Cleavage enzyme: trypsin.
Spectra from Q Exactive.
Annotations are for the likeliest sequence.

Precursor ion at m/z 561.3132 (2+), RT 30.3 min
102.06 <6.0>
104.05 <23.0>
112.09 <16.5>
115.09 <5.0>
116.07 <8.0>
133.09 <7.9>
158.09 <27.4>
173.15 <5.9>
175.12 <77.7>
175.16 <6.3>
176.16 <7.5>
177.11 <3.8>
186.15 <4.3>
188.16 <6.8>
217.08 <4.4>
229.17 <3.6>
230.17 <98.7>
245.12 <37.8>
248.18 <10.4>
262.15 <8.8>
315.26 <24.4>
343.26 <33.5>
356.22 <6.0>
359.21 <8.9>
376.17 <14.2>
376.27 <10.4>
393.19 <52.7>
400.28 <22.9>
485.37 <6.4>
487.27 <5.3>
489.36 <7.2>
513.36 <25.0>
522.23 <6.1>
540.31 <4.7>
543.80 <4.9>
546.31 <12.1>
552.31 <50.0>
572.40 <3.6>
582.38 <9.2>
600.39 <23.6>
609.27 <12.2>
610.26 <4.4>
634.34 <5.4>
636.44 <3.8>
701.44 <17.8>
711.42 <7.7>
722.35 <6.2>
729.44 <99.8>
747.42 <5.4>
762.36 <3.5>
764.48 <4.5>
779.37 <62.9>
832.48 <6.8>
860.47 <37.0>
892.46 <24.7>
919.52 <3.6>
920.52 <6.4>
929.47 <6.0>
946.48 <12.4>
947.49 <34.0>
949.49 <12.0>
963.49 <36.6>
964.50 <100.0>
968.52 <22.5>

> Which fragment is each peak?
mz,ion
729.44,b5+
230.17,whole tag
175.12,y1+
779.37,y7+
393.19,y3+
552.31,prec-H2O++
245.12,y2-NH3+
860.47,b6+
343.26,b1+
158.09,y1-NH3+
513.36,b3+
315.26,a1+
600.39,b4+
104.05,imm(M)
400.28,b2+
701.44,a5+
112.09,imm(R-NH3)
376.17,y3-NH3+
609.27,y5+
582.38,b4-H2O+
262.15,y2+
711.42,b5-H2O+
832.48,a6+
485.37,a3+
722.35,y6+
522.23,y4+
102.06,imm(E)
217.08,SE internal
572.40,a4+

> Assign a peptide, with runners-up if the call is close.
[+229.1629]-LGLSEMSR [99%]

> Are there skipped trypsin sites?
Missed cleavages: none.

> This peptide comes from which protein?
Calretinin (Calb2, Q08331), residues 171 to 178.

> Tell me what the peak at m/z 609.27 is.
That's y5+ at m/z 609.27, in other words the last 5 residues (SEMSR), charge 1+.